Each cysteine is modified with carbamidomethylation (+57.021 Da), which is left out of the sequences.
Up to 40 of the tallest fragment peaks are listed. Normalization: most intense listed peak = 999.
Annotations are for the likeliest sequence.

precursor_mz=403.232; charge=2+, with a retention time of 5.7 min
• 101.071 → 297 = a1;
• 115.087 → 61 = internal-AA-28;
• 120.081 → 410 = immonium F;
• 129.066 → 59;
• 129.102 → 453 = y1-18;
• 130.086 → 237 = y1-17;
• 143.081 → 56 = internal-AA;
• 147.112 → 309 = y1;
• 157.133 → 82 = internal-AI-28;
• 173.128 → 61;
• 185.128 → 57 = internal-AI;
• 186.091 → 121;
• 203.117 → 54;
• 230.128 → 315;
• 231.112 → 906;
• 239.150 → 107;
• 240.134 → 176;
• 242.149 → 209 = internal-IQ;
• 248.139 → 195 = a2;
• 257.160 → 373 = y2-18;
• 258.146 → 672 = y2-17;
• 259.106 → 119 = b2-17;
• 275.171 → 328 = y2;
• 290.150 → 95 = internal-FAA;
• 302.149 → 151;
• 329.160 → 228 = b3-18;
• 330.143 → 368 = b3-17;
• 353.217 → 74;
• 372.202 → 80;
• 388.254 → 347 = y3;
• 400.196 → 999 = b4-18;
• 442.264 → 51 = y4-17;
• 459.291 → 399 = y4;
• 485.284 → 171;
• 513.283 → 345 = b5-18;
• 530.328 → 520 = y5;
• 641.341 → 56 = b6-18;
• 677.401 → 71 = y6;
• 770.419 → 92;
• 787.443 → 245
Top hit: QFAAIQK
Reliability: 99%
Formula: C37H60N10O10 | Theoretical neutral mass: 804.4494 Da | Matched intensity: 74% | Cleavages seen: 6 of 6 | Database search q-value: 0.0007 | Residues the ladder does not order: none

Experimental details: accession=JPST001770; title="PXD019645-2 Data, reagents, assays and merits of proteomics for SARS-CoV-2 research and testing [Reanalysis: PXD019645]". The proteins underwent trypsin digestion. The measurements were made on Orbitrap Fusion Lumos.